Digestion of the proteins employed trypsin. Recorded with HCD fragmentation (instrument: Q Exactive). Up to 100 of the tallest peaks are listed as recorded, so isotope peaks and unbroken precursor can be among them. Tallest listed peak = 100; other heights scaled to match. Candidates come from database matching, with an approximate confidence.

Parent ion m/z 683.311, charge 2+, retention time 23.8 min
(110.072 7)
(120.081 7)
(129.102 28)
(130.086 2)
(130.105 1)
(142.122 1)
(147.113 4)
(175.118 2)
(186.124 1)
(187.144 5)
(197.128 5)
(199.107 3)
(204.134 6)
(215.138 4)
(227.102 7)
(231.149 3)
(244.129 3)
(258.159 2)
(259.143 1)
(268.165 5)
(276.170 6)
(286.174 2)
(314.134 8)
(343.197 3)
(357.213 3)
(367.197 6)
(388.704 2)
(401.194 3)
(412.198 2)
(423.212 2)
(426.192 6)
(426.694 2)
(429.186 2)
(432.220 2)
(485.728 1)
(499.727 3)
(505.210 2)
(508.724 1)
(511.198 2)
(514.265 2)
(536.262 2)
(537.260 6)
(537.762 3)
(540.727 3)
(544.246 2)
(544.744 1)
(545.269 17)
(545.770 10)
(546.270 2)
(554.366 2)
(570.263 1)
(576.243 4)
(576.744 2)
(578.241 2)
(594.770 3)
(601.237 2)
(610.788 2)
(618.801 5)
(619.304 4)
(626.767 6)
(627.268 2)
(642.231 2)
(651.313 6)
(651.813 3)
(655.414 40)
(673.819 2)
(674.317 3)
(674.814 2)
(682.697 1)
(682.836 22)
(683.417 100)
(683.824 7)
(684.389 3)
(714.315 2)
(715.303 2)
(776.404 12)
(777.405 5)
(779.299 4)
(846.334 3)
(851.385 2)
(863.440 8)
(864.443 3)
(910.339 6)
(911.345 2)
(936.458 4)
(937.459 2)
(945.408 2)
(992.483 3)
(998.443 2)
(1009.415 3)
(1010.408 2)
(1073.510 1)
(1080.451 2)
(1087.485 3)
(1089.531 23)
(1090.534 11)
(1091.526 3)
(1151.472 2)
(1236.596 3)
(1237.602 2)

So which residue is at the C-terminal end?
K (lysine).

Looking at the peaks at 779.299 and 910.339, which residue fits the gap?
A difference of 131.040 is observed; it matches methionine (M), residue mass 131.040.

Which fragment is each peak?
y1 +K 147.11
y4 +GC[Carbamidomethyl]M[Oxidation] 511.20
y5 +M 642.23
y6 +H 779.30
y7 +M 910.34
y8 +V 1009.42
y8++ 505.21
y9 +A 1080.45
y9++ 540.73
y10 +A 1151.47
y10++ 576.24
y11++ +T 626.77
b2 +IT 215.14
b3 +A 286.17
b4 +A 357.21
y1-H2O 129.10
y1-NH3 130.09
y5-CH4SO 578.24
y6-CH4SO 715.30
y8-CH4SO 945.41
y9-CH4SO++ 508.72
y10-CH4SO 1087.49
y10-CH4SO++ 544.25
y11-CH4SO++ 594.77
b2-H2O 197.13
b3-H2O 268.17
a2 187.14
p-CH4SO++ 651.31
int TAA 244.13
int TAAV 343.20
H immonium 110.07
y1-H2O isotope 130.11
y10-CH4SO++ isotope 544.74
y10++ isotope 576.74
y11++ isotope 627.27
p-CH4SO++ isotope 651.81
y7 isotope 911.35

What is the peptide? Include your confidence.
{"ITAAVMHMGC[Carbamidomethyl]M[Oxidation]K": "95%", "ITAAVMHM[Oxidation]GC[Carbamidomethyl]MK": "5%"}
The peaks do not settle the modification site.

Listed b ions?
b2, b3 and b4.

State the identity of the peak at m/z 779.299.
What appears at m/z 779.299 is y6, namely the last 6 residues (HMGCMK), charge 1+.

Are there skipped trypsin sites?
No site was missed.

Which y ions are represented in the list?
y1, y4, y5, y6, y7, y8, y9, y10 and y11.